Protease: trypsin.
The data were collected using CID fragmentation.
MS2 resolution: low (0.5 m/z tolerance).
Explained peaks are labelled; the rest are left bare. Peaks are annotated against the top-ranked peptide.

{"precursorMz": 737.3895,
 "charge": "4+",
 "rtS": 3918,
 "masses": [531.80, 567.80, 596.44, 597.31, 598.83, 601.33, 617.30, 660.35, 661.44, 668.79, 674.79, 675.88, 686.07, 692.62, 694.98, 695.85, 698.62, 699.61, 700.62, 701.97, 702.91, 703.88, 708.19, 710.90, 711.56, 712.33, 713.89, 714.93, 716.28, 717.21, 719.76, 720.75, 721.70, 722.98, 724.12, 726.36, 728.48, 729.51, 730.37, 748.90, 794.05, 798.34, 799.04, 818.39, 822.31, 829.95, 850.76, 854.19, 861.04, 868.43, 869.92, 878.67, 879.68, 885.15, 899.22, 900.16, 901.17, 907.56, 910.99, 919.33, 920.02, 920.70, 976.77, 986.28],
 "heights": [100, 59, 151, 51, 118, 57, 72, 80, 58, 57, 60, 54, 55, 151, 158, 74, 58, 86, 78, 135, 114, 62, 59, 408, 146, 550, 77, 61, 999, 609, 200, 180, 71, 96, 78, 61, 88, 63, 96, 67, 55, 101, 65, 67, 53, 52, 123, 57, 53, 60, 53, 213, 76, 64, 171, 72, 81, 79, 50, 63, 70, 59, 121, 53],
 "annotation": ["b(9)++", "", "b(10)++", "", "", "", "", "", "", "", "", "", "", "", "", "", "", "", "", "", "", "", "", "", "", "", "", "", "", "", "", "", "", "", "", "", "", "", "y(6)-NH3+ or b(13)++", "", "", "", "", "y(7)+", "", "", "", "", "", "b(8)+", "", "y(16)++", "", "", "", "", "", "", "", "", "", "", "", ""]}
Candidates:
1. RLEGELVAH[Carbamidomethyl]EPAVQNVLDTAESLRDK (outside chance, 20%)
2. [Carbamidomethyl]-RLEGELVAHEPAVQNVLDTAESLRDK (outside chance, 5%)
3. RLEGELVAHE[Carbamidomethyl]PAVQNVLDTAESLRDK (outside chance, 5%)
4. other (favoured, 70%)
Too few site-determining ions to place the modification firmly.